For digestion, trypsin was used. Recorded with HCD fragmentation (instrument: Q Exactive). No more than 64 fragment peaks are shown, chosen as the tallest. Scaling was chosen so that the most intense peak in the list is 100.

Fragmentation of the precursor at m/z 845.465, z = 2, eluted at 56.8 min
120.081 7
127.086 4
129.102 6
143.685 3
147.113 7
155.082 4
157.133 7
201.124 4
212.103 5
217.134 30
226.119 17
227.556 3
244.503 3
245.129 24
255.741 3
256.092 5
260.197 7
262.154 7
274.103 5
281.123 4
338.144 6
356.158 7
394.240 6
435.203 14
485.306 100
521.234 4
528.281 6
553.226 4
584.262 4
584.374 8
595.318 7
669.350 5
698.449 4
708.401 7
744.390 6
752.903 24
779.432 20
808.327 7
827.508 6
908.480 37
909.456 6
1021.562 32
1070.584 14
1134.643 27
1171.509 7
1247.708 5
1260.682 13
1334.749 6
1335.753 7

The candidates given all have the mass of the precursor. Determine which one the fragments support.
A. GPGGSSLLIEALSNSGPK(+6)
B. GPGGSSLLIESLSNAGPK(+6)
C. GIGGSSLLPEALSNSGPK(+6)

Option A.

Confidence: confident
Peak annotations:
908.480 → y_9
1021.562 → y_10
1134.643 → y_11
779.432 → y_8
708.401 → y_7
1335.753 → y_13 M+1
356.158 → b_5
595.318 → y_6
1334.749 → y_13
394.240 → y_4
338.144 → b_5-H2O
212.103 → b_3
669.350 → b_8
1247.708 → y_12
127.086 → a_2
155.082 → b_2